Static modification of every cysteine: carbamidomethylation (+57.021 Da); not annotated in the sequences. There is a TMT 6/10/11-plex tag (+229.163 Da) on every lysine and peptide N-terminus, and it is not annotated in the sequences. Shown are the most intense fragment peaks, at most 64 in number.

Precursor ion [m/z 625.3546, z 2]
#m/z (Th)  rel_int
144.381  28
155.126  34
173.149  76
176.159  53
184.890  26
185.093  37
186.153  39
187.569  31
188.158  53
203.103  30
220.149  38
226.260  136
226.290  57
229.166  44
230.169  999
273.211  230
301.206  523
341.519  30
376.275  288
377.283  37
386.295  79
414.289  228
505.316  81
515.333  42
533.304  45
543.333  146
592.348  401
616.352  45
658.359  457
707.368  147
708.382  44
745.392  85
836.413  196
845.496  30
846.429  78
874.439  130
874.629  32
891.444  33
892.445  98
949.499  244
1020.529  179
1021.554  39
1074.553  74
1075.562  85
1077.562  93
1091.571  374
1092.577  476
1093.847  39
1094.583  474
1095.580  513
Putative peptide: ALEDSEK, almost certain, 99%
Modified residues: only the fixed ones
Theoretical neutral mass: 1248.6967 Da
Mass error: -1.7 ppm
Cleavages seen: 6 of 6
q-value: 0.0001
Observed mass: 1248.695 Da
Order taken from the database: none
Fragment ions:
whole tag: 230.169
a1: 273.211
b1: 301.206
y1: 376.275
a2: 386.295
b2: 414.289
y2: 505.316
a3: 515.333
b3: 543.333
y3: 592.348
parent-H2O 2+: 616.352
b4: 658.359
y4: 707.368
b5: 745.392
y5: 836.413
b6: 874.439
y6: 949.499

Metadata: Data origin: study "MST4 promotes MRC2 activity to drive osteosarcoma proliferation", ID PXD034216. Species of origin: Homo sapiens. Protein digestion was performed with trypsin. Which instrument and fragmentation? Orbitrap Fusion and HCD.